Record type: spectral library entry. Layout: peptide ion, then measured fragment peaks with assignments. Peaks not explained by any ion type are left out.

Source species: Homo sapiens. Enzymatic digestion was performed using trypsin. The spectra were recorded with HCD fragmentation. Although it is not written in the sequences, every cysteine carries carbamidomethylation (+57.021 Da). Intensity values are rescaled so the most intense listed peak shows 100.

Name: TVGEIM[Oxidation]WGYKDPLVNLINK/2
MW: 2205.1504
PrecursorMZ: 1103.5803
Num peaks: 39
129.103 21 y1-H2O
147.114 13 y1
173.129 35 a2
187.072 7 GE internal
200.141 11 NL-CO internal
201.124 23 b2
214.120 8 VN internal
228.136 13 NL internal
244.132 13 y2-NH3
258.147 12 b3
261.156 100 y2
300.159 9 GEI internal
341.222 10 NLI internal
359.197 10 a4
369.177 6 b4-H2O
374.240 37 y3
387.189 41 b4
472.282 5 a5
482.265 9 b5-H2O
487.331 19 y4
500.280 9 b5
584.345 13 y5-NH3
601.370 43 y5
629.312 10 b6-H2O
647.320 12 b6
697.326 6 b12++
753.881 6 b13++
815.393 9 b7-H2O
853.967 6 y14++
890.427 11 b8
893.557 8 y8-NH3
910.586 50 y8
971.534 6 y17-CH4SO++
1003.547 19 y17++
1071.590 56 prec-CH4SO++
1316.785 16 y11
1373.775 37 y12
1541.871 11 y13-H2O
1559.850 32 y13
Conf.: firm